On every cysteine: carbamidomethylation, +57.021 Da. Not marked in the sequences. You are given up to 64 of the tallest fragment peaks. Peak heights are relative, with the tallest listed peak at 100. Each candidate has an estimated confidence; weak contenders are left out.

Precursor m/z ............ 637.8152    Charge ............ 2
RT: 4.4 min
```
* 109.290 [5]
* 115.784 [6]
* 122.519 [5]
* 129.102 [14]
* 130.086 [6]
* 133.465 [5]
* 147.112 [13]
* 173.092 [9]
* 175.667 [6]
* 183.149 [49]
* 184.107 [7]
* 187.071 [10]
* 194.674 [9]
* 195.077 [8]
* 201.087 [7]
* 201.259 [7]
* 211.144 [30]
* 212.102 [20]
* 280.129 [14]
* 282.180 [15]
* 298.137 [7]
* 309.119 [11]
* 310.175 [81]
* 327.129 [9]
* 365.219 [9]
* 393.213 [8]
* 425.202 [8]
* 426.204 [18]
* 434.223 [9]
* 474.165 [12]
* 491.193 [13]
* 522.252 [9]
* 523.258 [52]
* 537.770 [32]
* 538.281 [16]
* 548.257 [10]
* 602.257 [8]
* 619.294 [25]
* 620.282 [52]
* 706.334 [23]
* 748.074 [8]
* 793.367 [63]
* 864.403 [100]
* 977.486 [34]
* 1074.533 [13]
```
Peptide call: EAPLASSANGTEK
Confidence in the match: 99%
Runners-up: none
Modified residues: none
Formula: C52H87N15O22
Bonds covered: 7 of 12
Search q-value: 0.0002
Precursor neutral mass: 1273.616 Da
Assigned peaks:
```
* 109.290 [5] [n/a]
* 115.784 [6] [n/a]
* 122.519 [5] [n/a]
* 129.102 [14] [y1-H2O]
* 130.086 [6] [y1-NH3]
* 133.465 [5] [n/a]
* 147.112 [13] [y1]
* 173.092 [9] [a2]
* 175.667 [6] [n/a]
* 183.149 [49] [int. PL-CO]
* 184.107 [7] [n/a]
* 187.071 [10] [n/a]
* 194.674 [9] [n/a]
* 195.077 [8] [n/a]
* 201.087 [7] [b2]
* 201.259 [7] [n/a]
* 211.144 [30] [int. PL]
* 212.102 [20] [n/a]
* 280.129 [14] [b3-H2O]
* 282.180 [15] [int. APL]
* 298.137 [7] [b3]
* 309.119 [11] [n/a]
* 310.175 [81] [n/a]
* 327.129 [9] [n/a]
* 365.219 [9] [n/a]
* 393.213 [8] [b4-H2O]
* 425.202 [8] [n/a]
* 426.204 [18] [n/a]
* 434.223 [9] [y4]
* 474.165 [12] [n/a]
* 491.193 [13] [n/a]
* 522.252 [9] [n/a]
* 523.258 [52] [n/a]
* 537.770 [32] [y11^2]
* 538.281 [16] [n/a]
* 548.257 [10] [n/a]
* 602.257 [8] [n/a]
* 619.294 [25] [n/a]
* 620.282 [52] [n/a]
* 706.334 [23] [y7]
* 748.074 [8] [n/a]
* 793.367 [63] [y8]
* 864.403 [100] [y9]
* 977.486 [34] [y10]
* 1074.533 [13] [y11]
```

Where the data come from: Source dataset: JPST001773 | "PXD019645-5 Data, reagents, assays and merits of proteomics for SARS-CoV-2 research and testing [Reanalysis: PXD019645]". The peptides result from digestion with trypsin. Source instrument: Orbitrap Fusion Lumos.